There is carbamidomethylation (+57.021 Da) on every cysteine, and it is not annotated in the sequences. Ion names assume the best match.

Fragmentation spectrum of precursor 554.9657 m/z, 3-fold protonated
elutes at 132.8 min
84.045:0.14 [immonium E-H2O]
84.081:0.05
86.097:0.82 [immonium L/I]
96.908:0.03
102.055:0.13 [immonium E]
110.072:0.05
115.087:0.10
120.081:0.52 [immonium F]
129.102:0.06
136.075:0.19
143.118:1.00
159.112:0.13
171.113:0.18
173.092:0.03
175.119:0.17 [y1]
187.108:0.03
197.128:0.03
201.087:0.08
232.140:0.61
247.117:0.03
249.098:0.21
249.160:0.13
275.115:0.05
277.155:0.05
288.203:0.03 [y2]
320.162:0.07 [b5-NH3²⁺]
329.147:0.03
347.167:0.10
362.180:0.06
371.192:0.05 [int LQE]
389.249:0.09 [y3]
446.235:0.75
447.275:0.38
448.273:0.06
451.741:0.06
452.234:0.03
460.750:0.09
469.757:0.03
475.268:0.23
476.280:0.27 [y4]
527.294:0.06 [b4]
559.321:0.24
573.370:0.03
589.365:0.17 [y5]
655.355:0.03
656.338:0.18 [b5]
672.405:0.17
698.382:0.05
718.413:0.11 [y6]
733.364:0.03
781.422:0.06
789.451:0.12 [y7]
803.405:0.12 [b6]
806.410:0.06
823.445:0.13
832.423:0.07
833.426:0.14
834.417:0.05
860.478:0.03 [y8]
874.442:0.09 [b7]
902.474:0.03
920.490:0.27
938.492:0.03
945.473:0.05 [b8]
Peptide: RLQEEFAAELSTLR (99%)
Modified residues: none
Elemental formula: C72H119N21O24
Monoisotopic mass: 1661.8737 Da
Precursor error: +1.0 ppm
Cleavages seen: 10 of 13
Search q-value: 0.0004
Neutral mass: 1661.875 Da
Residues whose order the peaks leave open: R1-E4

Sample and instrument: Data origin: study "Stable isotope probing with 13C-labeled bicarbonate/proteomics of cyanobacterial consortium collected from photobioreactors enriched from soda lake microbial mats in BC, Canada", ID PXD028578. Source organism: Phormidium sp. OSCR. Experimental condition: material: cell pellet; treatment: 13C-bicarbonate (2% 13C); setting: stirred photobioreactor, 16:8 h light:dark. The peptides come from proteins digested with trypsin. Measured on Q Exactive (HCD).